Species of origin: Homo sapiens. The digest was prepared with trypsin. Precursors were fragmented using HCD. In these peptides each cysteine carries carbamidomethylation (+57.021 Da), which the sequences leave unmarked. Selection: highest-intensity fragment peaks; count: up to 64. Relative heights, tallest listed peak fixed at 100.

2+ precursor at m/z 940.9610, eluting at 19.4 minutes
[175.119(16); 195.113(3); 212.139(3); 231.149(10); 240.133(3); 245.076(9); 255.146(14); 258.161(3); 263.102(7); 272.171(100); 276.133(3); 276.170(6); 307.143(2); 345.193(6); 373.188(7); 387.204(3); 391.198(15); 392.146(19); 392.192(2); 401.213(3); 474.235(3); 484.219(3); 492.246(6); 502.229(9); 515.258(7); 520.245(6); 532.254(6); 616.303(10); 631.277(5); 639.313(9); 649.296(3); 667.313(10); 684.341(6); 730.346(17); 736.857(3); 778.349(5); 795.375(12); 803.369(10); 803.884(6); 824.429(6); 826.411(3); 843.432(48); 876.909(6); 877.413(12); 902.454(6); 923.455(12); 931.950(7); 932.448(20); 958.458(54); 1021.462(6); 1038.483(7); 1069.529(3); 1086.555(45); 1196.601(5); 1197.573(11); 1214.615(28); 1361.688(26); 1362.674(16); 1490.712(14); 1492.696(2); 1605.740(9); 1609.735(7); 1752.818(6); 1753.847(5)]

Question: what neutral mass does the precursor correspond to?
Taking the proton mass 1.00728 off the m/z and then multiplying by 2 gives 1879.907 Da.

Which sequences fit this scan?
KFDEFQKDLNTNEPR
Match confidence: 99%

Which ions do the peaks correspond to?
y1: 175.119
y2: 272.171
y3: 401.213
y4: 515.258
y5: 616.303
y6: 730.346
y7: 843.432
y8: 958.458
y9: 1086.555
y10: 1214.615
y11: 1361.688
y12: 1490.712
y13: 1605.740
y13++: 803.369
y14: 1752.818
y14++: 876.909
b2: 276.170
b3: 391.198
b4: 520.245
b5: 667.313
b6: 795.375
b7: 923.455
b8: 1038.483
b13: 1609.735
y2-NH3: 255.146
y7-NH3: 826.411
y9-NH3: 1069.529
y10-H2O: 1196.601
y10-NH3: 1197.573
y12-H2O++: 736.857
b2-H2O: 258.161
b3-H2O: 373.188
b4-H2O: 502.229
b5-H2O: 649.296
b6-NH3: 778.349
b8-NH3: 1021.462
a4: 492.246
a5: 639.313
precursor-H2O++: 931.950
precursor-NH3++: 932.448
int. DE: 245.076
int. FD: 263.102
int. FQ: 276.133
int. FDE: 392.146
y14++ 13C: 877.413

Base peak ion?
The peak at m/z 272.171 comes from y2, that is, the last 2 residues (PR), charge 1+.

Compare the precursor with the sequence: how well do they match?
With a calculated m/z of 940.9605, the error comes to +0.5 ppm.

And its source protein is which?
Spectrin alpha chain, erythrocytic 1 (SPTA1, P02549), residues 1119 to 1133.